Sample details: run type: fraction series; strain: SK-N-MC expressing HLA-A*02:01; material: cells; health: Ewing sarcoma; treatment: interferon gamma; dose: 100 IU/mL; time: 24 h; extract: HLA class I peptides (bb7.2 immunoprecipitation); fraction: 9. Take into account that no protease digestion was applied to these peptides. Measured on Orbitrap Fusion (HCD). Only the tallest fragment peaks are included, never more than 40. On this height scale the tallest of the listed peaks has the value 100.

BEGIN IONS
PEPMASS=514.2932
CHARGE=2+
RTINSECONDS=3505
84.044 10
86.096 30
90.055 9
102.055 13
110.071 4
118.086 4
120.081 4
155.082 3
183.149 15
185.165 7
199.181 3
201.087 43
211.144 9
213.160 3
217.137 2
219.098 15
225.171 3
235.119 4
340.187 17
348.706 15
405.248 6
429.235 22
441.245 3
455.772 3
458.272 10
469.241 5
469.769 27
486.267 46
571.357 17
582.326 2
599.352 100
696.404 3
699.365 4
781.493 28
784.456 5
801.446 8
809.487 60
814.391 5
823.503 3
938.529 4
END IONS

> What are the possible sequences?
RLSEIPIEA, 0.99

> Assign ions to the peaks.
Imm-E-H2O	84.044
Imm-L/I	86.096
y(1)	90.055
Imm-E	102.055
internal-IP-CO	183.149
y(2)-H2O	201.087
internal-IP	211.144
y(2)	219.098
internal-EIP	340.187
b(6)(2+)	348.706
b(7)(2+)	405.248
y(4)	429.235
a(4)	458.272
b(4)-NH3	469.241
b(8)(2+)	469.769
b(4)	486.267
a(5)	571.357
b(5)-NH3	582.326
b(5)	599.352
b(6)	696.404
a(7)	781.493
b(7)	809.487
b(8)	938.529

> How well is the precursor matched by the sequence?
Theory gives m/z 514.2928; the error is then +0.9 ppm.

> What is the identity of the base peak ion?
The m/z 599.352 peak is b(5), meaning the first 5 residues (RLSEI), charge 1+.

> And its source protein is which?
DISP complex protein LRCH3 (LRCH3, Q96II8), residues 93 to 101.